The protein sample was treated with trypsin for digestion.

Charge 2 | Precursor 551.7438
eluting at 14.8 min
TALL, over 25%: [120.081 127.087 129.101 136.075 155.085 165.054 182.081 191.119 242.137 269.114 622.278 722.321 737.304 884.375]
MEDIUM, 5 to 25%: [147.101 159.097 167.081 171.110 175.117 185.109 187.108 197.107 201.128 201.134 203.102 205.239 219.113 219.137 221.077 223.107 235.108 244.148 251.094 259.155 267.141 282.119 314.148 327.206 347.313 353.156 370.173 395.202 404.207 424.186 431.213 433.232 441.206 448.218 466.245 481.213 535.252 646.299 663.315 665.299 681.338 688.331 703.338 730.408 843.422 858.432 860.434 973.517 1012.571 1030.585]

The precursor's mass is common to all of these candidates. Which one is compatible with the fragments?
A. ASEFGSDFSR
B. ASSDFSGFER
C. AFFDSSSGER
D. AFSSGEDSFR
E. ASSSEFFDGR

(C)
Totals of matched b and y ions: 1 for A, 1 for B, 8 for C, 3 for D and 1 for E.

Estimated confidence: 99%
Marked peaks:
* 120.081 = immonium F
* 884.375 = y8
* 737.304 = y7
* 191.119 = a2
* 622.278 = y6
* 535.252 = y5
* 219.113 = b2
* 175.117 = y1
* 448.218 = y4
* 481.213 = b4